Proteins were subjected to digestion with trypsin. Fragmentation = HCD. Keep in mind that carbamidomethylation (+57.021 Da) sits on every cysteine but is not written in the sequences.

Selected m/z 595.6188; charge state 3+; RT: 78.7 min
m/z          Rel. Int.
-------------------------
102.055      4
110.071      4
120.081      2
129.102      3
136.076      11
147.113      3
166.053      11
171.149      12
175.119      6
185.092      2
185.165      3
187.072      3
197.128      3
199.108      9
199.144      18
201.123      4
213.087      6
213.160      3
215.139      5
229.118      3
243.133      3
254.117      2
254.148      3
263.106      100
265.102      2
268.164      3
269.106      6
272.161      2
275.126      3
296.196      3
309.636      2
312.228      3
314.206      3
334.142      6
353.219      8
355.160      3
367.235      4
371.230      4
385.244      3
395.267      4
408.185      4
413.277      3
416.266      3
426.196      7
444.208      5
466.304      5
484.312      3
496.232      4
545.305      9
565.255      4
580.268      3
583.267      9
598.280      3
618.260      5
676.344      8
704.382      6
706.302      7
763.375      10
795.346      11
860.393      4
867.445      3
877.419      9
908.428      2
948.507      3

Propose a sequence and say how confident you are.
#1 MHGGLSPDLNSMEQIR | 99%

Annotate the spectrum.
m/z 102.055: imm(E)
m/z 110.071: imm(H)
m/z 175.119: y1
m/z 269.106: b2
m/z 416.266: y3
m/z 496.232: b5
m/z 545.305: y4
m/z 565.255: b6-H2O
m/z 583.267: b6
m/z 676.344: y5
m/z 763.375: y6
m/z 795.346: b8
m/z 860.393: y7-NH3
m/z 877.419: y7
m/z 908.428: b9